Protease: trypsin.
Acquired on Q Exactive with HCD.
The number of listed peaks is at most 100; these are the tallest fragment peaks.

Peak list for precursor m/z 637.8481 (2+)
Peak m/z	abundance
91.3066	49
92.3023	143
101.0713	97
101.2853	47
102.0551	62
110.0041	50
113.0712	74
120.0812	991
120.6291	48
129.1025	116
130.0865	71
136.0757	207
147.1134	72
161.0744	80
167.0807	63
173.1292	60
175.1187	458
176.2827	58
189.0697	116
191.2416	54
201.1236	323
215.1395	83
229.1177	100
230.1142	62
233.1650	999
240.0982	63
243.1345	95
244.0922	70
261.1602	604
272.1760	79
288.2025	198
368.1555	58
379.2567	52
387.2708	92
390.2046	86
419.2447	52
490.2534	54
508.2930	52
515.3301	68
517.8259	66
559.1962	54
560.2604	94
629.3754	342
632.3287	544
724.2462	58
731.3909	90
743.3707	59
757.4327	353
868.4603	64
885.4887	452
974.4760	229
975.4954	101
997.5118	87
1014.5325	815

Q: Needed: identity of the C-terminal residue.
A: Arginine [R].

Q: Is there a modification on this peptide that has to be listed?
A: No modifications to list.

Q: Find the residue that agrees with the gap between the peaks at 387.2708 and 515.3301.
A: The difference is 128.0593, which corresponds to glutamine (Q), residue mass 128.0586.

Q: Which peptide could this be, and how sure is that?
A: FLEQQNQVLR (confident, 99%)

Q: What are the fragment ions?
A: 101.0713 = imm Q; 102.0551 = imm E; 120.0812 = imm F; 175.1187 = y1+; 215.1395 = internal-LE-CO; 233.1650 = a2+; 243.1345 = internal-LE; 261.1602 = b2+; 288.2025 = y2+; 387.2708 = y3+; 390.2046 = b3+; 515.3301 = y4+; 629.3754 = y5+; 757.4327 = y6+; 868.4603 = y7-NH3+; 885.4887 = y7+; 997.5118 = y8-NH3+; 1014.5325 = y8+

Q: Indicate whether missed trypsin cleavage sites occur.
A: None present.

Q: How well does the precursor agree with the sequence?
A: Theoretical m/z 637.8462; mass error +2.9 ppm.

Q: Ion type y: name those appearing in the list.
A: y1, y2, y3, y4, y5, y6, y7 and y8.

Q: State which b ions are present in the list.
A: b2 and b3.